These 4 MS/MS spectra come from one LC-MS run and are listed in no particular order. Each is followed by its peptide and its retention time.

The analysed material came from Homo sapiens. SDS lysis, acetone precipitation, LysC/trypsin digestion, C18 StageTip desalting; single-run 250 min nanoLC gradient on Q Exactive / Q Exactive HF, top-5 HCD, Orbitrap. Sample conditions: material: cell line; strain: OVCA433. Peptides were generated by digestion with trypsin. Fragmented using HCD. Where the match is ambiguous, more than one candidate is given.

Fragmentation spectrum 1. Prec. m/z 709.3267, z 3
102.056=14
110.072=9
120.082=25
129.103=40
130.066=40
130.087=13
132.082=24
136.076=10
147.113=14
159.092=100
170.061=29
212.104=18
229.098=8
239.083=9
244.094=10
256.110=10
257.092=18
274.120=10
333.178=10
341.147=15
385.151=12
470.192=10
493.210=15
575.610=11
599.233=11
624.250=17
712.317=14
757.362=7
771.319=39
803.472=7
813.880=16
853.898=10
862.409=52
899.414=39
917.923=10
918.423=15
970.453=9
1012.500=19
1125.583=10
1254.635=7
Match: WSEPNEEELIKFMC(+57.02)GEK
Estimated confidence: 99%
Matched peaks:
147.113: y1 +K
333.178: y3 +GE
493.210: y4 +C(+57.02)
624.250: y5 +M
771.319: y6 +F
899.414: y7 +K
1012.500: y8 +I
1125.583: y9 +L
1254.635: y10 +E
813.880: y13 2+ +NEE
862.409: y14 2+ +P
970.453: y16 2+ +SE
274.120: b2 +WS
129.103: y1-H2O
130.087: y1-NH3
853.898: y14-NH3 2+
917.923: y15-H2O 2+
918.423: y15-NH3 2+
256.110: b2-H2O
385.151: b3-H2O
212.104: internal-PN
244.094: internal-NE
341.147: internal-EPN
470.192: internal-EPNE
599.233: internal-PNEEE
712.317: internal-PNEEEL
102.056: imm(E)
120.082: imm(F)
159.092: imm(W)
Retention time: 208.8 min

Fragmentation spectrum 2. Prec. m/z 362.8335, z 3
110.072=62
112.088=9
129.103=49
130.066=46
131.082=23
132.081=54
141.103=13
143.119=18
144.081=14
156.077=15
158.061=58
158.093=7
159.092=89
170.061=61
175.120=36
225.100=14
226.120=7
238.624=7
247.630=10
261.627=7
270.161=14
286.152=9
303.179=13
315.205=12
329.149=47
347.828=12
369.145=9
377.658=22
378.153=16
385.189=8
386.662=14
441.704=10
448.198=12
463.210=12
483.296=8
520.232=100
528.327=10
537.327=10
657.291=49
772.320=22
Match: WKN(+0.98)HGC(+57.02)QR
Estimated confidence: 90%
Matched peaks:
175.120: y1 +R
303.179: y2 +Q
463.210: y3 +C(+57.02)
520.232: y4 +G
657.291: y5 +H
329.149: y5 2+
772.320: y6 +N(+0.98)
386.662: y6 2+
158.093: b2 2+ +WK
286.152: y2-NH3
378.153: y6-NH3 2+
110.072: imm(H)
112.088: imm(R-NH3)
159.092: imm(W)
Retention time: 15.8 min

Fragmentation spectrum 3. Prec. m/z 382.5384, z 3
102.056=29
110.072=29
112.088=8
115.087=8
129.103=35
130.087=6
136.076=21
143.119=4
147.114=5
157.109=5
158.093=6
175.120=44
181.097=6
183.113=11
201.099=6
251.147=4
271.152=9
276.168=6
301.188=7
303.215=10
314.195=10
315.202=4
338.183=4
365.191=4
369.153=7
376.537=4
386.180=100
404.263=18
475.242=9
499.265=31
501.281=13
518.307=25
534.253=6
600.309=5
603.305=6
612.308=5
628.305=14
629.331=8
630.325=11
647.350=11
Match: RNDLENTKR
Estimated confidence: 90%
Matched peaks:
175.120: y1 +R
303.215: y2 +K
404.263: y3 +T
518.307: y4 +N
647.350: y5 +E
271.152: b2 +RN
386.180: b3 +D
499.265: b4 +L
628.305: b5 +E
157.109: y1-H2O
158.093: y1-NH3
501.281: y4-NH3
251.147: y4-NH3 2+
630.325: y5-NH3
369.153: b3-NH3
600.309: a5
376.537: precursor-H2O 3+
102.056: imm(E)
112.088: imm(R-NH3)
Retention time: 16.9 min

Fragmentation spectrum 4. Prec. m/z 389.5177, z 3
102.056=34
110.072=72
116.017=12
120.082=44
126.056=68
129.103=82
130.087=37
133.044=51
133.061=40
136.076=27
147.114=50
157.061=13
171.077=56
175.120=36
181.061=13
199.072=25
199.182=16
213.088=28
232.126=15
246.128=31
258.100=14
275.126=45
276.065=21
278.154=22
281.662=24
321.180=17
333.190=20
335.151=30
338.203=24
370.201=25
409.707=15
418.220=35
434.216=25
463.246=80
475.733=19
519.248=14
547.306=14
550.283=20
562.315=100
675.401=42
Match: ESDC(+57.02)LVC(+57.02)RK
Estimated confidence: 99%
Matched peaks:
147.114: y1 +K
463.246: y3 +C(+57.02)R
232.126: y3 2+
562.315: y4 +V
281.662: y4 2+
675.401: y5 +L
338.203: y5 2+
418.220: y6 2+ +C(+57.02)
475.733: y7 2+ +D
519.248: y8 2+ +S
129.103: y1-H2O
130.087: y1-NH3
409.707: y6-NH3 2+
199.072: b2-H2O
102.056: a1
133.044: imm(C(cam))
Retention time: 36.5 min